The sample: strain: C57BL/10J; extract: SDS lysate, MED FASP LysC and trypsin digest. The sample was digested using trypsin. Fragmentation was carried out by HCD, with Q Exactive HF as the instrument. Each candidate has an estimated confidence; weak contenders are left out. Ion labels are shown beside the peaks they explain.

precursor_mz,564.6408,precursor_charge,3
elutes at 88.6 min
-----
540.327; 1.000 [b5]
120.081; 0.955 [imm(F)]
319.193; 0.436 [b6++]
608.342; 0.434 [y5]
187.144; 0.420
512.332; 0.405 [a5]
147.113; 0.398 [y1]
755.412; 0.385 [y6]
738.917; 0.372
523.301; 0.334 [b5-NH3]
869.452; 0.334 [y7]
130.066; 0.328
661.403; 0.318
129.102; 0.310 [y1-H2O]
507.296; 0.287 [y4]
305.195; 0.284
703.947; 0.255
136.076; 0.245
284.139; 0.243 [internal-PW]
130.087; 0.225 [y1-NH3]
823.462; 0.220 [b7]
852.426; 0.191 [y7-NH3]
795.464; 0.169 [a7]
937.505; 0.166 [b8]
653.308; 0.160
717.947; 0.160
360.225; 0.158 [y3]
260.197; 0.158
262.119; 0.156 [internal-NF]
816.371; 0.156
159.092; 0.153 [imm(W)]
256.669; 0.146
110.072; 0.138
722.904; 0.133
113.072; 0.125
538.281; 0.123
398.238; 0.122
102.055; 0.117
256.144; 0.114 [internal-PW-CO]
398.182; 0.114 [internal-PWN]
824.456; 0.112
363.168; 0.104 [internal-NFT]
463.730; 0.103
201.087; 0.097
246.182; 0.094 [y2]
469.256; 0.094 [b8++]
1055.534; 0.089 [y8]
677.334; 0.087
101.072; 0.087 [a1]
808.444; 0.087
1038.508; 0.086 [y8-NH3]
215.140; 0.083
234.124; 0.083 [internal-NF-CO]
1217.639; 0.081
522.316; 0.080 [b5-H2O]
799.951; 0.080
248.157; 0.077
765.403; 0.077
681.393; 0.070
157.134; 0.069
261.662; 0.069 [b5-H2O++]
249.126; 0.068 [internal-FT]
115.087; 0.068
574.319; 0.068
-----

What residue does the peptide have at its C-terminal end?
Lysine, written K.

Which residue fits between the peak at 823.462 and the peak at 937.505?
Peak-to-peak difference 114.043; matches asparagine (N), residue mass 114.043.

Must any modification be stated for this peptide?
No, none to report.

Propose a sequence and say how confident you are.
QVRGVPWNFTFNVK
Certainty: 0.99
Alternative assignments: none found

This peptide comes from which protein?
Protein 4.1 (Epb41, P48193), residues 275 to 288.

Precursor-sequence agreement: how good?
By calculation the m/z is 564.6387, which means an error of +3.7 ppm.

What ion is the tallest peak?
For m/z 540.327, the assignment is b5: the first 5 residues (QVRGV), charge 1+.

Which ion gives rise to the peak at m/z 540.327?
The peak at m/z 540.327 is assigned to b5, which represents the first 5 residues (QVRGV), charge 1+.